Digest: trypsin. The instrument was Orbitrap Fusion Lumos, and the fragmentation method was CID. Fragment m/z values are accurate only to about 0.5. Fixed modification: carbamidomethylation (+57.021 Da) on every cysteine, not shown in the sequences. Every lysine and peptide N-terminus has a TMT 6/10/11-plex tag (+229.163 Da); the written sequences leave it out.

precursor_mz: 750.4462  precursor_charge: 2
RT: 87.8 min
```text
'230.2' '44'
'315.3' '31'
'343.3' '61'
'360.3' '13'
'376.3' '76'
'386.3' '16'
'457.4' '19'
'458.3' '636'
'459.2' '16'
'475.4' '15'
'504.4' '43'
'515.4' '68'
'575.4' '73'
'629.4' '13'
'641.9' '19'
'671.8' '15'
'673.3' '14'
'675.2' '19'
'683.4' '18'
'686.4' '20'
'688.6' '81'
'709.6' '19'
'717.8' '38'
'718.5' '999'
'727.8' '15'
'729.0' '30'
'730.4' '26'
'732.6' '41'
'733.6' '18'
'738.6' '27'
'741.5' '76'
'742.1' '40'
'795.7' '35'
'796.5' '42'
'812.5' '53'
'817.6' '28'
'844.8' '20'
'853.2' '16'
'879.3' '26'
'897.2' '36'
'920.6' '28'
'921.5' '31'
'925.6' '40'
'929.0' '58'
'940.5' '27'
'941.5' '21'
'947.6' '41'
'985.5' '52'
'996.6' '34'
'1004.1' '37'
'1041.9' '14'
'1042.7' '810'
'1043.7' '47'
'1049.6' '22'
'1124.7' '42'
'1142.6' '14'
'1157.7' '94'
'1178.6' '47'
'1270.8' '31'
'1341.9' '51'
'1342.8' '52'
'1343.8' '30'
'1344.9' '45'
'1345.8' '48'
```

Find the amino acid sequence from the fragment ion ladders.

In neutral form, the 2+ precursor at m/z 750.4462 has a mass of 1498.878 Da.

y ladder as read from the C-terminus, with water plus a proton (19.018) as the base:
y1 376.3: +357.3 = K(+229.16)
y2 504.4: +128.1 = Q
y3 575.4: +71.0 = A
y4 688.6: +113.2 = L/I
y5 817.6: +129.0 = E
y7 1042.7: +225.1 = a gap that could be P + Q
y8 1157.7: +115.0 = D
Beyond the last y ion, up to the whole peptide (MH+): 342.2 = L/I with the terminal +229.16

b ladder, read from the N-terminal end, beginning with a proton (1.007):
b1 343.3: +342.3 = L/I with the terminal +229.16
b2 458.3: +115.0 = D
b4 683.4: +225.1 = a gap that could be P + Q
b5 812.5: +129.1 = E
b6 925.6: +113.1 = L/I
b7 996.6: +71.0 = A
b8 1124.7: +128.1 = Q
From the last b ion to the whole peptide (MH+ - H2O): 357.2 = K(+229.16)

Combined: LD{225.1}ELAQK. These steps give only the mass of each gap. L = Leu or Ile.

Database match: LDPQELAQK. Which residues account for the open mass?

Gap 225.1 -> PQ (225.111)
Whole peptide: calculated 1498.876 Da, measured 1498.878.

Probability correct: 99%
Explained peaks:
315.3,a1
343.3,b1
376.3,y1
458.3,b2
459.2,b2 13C
504.4,y2
575.4,y3
683.4,b4
688.6,y4
741.5,precursor-H2O^2+
812.5,b5
817.6,y5
925.6,b6
996.6,b7
1042.7,y7
1043.7,y7 13C
1124.7,b8
1157.7,y8